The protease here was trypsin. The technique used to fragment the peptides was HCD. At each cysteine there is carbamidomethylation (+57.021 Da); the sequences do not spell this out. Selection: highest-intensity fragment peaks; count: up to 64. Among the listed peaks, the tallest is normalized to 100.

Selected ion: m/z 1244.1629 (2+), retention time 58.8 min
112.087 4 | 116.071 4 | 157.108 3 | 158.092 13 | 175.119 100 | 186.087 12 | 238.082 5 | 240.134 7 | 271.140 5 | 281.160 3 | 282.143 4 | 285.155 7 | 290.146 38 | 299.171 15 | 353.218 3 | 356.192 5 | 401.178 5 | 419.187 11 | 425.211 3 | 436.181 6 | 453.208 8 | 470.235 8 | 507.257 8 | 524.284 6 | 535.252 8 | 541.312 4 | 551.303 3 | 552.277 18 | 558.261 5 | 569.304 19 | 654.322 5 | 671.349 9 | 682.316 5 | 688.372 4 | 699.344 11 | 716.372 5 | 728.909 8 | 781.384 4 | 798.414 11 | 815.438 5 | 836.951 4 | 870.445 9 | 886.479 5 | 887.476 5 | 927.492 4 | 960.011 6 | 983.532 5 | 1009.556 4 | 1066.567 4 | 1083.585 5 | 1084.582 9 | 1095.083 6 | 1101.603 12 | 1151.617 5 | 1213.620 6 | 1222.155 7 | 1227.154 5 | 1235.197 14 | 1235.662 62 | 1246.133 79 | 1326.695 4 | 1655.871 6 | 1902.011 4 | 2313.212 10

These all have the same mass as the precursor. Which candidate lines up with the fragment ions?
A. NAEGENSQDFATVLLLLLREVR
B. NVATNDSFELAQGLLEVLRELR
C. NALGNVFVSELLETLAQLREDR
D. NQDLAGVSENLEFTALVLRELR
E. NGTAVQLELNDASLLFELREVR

C. The b and y ion matches total 4 for A, 3 for B, 22 for C, 2 for D and 2 for E.

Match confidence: firm
Assigned peaks:
175.119 → y(1)
290.146 → y(2)
419.187 → y(3)
688.372 → y(5)
887.476 → y(7)
1101.603 → y(9)
728.909 → y(12) 2+
836.951 → y(14) 2+
886.479 → y(15) 2+
960.011 → y(16) 2+
1009.556 → y(17) 2+
1066.567 → y(18) 2+
1095.083 → y(19) 2+
1151.617 → y(20) 2+
186.087 → b(2)
299.171 → b(3)
356.192 → b(4)
470.235 → b(5)
569.304 → b(6)
716.372 → b(7)
815.438 → b(8)
2313.212 → b(21)
157.108 → y(1)-H2O
401.178 → y(3)-H2O
558.261 → y(4)-NH3
671.349 → y(5)-NH3
870.445 → y(7)-NH3
983.532 → y(8)-NH3
1083.585 → y(9)-H2O
1084.582 → y(9)-NH3
1213.620 → y(10)-NH3
1326.695 → y(11)-NH3
1655.871 → y(14)-NH3
1902.011 → y(16)-NH3
281.160 → b(3)-H2O
282.143 → b(3)-NH3
453.208 → b(5)-NH3
552.277 → b(6)-NH3
699.344 → b(7)-NH3
798.414 → b(8)-NH3
158.092 → a(2)
541.312 → a(6)
271.140 → GNV internal
285.155 → LGN internal
112.087 → immonium R-NH3